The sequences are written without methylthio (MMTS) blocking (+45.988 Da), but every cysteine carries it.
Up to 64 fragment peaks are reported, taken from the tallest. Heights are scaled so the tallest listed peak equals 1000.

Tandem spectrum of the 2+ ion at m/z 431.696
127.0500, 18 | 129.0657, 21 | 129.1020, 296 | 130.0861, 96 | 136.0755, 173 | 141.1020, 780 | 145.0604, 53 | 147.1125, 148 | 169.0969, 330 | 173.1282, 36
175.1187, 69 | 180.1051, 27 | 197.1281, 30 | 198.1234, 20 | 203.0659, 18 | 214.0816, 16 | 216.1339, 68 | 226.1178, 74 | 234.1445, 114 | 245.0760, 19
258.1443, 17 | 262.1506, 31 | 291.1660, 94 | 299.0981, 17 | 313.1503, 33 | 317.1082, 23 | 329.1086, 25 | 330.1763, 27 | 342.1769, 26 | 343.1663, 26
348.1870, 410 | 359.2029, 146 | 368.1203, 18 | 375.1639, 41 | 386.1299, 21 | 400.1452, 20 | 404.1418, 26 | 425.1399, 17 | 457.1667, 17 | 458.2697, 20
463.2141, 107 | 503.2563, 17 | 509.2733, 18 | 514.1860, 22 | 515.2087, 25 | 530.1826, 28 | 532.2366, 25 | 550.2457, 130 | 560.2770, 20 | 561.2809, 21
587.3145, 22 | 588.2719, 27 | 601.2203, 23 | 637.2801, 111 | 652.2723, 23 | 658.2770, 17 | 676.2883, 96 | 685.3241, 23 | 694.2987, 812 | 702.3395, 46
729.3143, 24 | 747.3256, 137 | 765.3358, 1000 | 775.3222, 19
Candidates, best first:
1. PAGSSDGGSK (0.99)
Share of listed intensity explained: 81%
Cleavages seen: 9 of 9
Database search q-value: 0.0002
Termini: one end was not made by the enzyme
Order not fixed by the main ion series: none
Interpreted peaks: [(127.0500, "int. GS-H2O"), (129.0657, "int. AG"), (129.1020, "y1-H2O+"), (130.0861, "y1-NH3+"), (141.1020, "a2+"), (145.0604, "int. GS"), (147.1125, "y1+"), (169.0969, "b2+"), (198.1234, "a3+"), (203.0659, "int. SD"), (216.1339, "y2-H2O+"), (226.1178, "b3+"), (234.1445, "y2+"), (291.1660, "y3+"), (313.1503, "b4+"), (317.1082, "int. SDGG"), (330.1763, "y4-H2O+"), (348.1870, "y4+"), (463.2141, "y5+"), (515.2087, "b6+"), (532.2366, "y6-H2O+"), (550.2457, "y6+"), (637.2801, "y7+"), (676.2883, "y8-H2O+"), (694.2987, "y8+"), (747.3256, "y9-H2O+"), (765.3358, "y9+")]

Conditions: Derived from Marchantia polymorpha. The digestion used trypsin. Acquisition details: instrument Orbitrap Exploris 480, fragmentation HCD.